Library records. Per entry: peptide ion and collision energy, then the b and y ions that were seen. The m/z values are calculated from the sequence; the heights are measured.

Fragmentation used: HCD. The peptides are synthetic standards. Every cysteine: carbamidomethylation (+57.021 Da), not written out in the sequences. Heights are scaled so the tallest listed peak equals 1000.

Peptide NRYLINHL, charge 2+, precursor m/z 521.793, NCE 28
132.102 = 54 (y1), 269.161 = 270 (y2), 271.151 = 27 (b2), 383.204 = 108 (y3), 456.246 = 514 (b7(2+)), 496.288 = 27 (y4), 547.299 = 108 (b4), 660.383 = 216 (b5)
774.426 = 1000 (b6), 911.485 = 81 (b7)

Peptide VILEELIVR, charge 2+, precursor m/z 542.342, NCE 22
175.119 = 40 (y1), 213.160 = 680 (b2), 274.187 = 60 (y2), 326.244 = 110 (b3), 387.271 = 70 (y3), 436.266 = 270 (y7(2+)), 455.286 = 50 (b4), 492.808 = 60 (y8(2+))
500.355 = 70 (y4), 584.329 = 30 (b5), 629.398 = 160 (y5), 697.413 = 40 (b6), 758.441 = 280 (y6), 810.497 = 20 (b7), 871.525 = 1000 (y7), 909.566 = 10 (b8)
984.609 = 40 (y8)

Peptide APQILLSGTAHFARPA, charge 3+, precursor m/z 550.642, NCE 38
169.097 = 341 (b2), 187.108 = 417 (y2), 297.156 = 275 (b3), 343.209 = 154 (y3), 349.690 = 626 (y6(2+)), 385.209 = 154 (y7(2+)), 410.240 = 143 (b4), 414.246 = 517 (y4)
435.733 = 88 (y8(2+)), 464.243 = 264 (y9(2+)), 507.759 = 813 (y10(2+)), 523.324 = 44 (b5), 561.314 = 1000 (y5), 564.301 = 561 (y11(2+)), 620.844 = 341 (y12(2+)), 636.408 = 11 (b6)
677.385 = 143 (y13(2+)), 698.373 = 604 (y6), 732.410 = 55 (b14(2+)), 769.410 = 297 (y7), 870.458 = 110 (y8), 927.480 = 352 (y9), 1014.512 = 857 (y10), 1127.596 = 374 (y11)
1240.680 = 165 (y12), 1353.764 = 11 (y13)

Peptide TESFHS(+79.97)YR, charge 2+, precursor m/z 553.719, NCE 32
175.119 = 620 (y1), 231.098 = 1000 (b2), 318.130 = 410 (b3), 321.623 = 240 (y4(2+)), 338.182 = 530 (y2), 395.158 = 250 (y5(2+)), 438.674 = 390 (y6(2+)), 503.195 = 120 (y7(2+))
642.240 = 140 (y4), 789.308 = 110 (y5), 876.340 = 450 (y6)

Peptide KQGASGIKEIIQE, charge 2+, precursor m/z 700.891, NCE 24
148.060 = 50 (y1), 257.161 = 100 (b2), 276.119 = 670 (y2), 385.219 = 90 (b4), 389.203 = 220 (y3), 450.251 = 60 (b9(2+)), 472.251 = 50 (b5), 502.287 = 40 (y4)
506.793 = 270 (b10(2+)), 563.335 = 350 (b11(2+)), 627.364 = 1000 (b12(2+)), 631.330 = 30 (y5), 636.843 = 220 (y12(2+)), 642.357 = 300 (b7), 759.425 = 120 (y6), 770.452 = 110 (b8)
899.495 = 100 (b9), 929.530 = 60 (y8), 1012.579 = 390 (b10), 1016.562 = 100 (y9), 1125.663 = 770 (b11), 1144.621 = 270 (y11), 1272.679 = 120 (y12)

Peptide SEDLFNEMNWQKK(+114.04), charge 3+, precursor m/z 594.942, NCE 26
217.082 = 750 (b2), 259.158 = 10 (y3(2+)), 261.156 = 230 (y1), 332.109 = 710 (b3), 352.198 = 80 (y4(2+)), 389.251 = 260 (y2), 409.219 = 50 (y5(2+)), 445.193 = 200 (b4)
474.740 = 70 (y6(2+)), 517.309 = 250 (y3), 539.261 = 90 (y7(2+)), 592.261 = 90 (b5), 596.282 = 250 (y8(2+)), 669.817 = 600 (y9(2+)), 703.389 = 360 (y4), 706.304 = 70 (b6)
726.359 = 240 (y10(2+)), 783.872 = 1000 (y11(2+)), 817.432 = 480 (y5), 835.347 = 270 (b7), 848.393 = 60 (y12(2+)), 948.472 = 230 (y6), 966.387 = 20 (b8), 1077.515 = 90 (y7)
1080.430 = 30 (b9), 1191.557 = 100 (y8), 1338.626 = 20 (y9)